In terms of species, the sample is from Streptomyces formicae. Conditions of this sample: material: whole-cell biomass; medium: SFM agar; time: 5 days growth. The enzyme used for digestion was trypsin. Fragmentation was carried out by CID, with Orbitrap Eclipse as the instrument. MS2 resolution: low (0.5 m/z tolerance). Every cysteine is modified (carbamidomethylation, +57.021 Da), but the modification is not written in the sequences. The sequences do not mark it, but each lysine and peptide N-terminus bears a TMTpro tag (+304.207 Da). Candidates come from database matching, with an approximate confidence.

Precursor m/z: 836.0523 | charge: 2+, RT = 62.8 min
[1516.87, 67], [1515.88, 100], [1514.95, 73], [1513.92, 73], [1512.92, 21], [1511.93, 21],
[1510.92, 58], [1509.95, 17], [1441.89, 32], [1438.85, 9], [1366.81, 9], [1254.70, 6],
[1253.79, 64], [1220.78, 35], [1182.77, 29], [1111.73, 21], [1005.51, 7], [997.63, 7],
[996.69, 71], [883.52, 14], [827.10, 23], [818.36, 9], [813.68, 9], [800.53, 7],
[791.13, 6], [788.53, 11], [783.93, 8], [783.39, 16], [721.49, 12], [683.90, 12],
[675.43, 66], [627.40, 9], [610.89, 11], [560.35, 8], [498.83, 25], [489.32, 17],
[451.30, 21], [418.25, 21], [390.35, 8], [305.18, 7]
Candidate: LAADLKK
Estimated probability: 0.99
Modifications: only the fixed ones
Formula: C58[13C]21H138N12[15N]6O19
Precursor error: -0.7 ppm
Intensity explained: 42%
Bonds covered: 6 of 6
Stretches of unproven order: none
Identified fragments:
390.35 a1
418.25 b1
451.30 y1
489.32 b2
560.35 b3
610.89 b6(2+)
627.40 y6(2+)
675.43 b4
788.53 b5
827.10 precursor-18(2+)
883.52 y2
996.69 y3
997.63 y3 isotope
1111.73 y4
1182.77 y5
1220.78 b6
1253.79 y6
1254.70 y6 isotope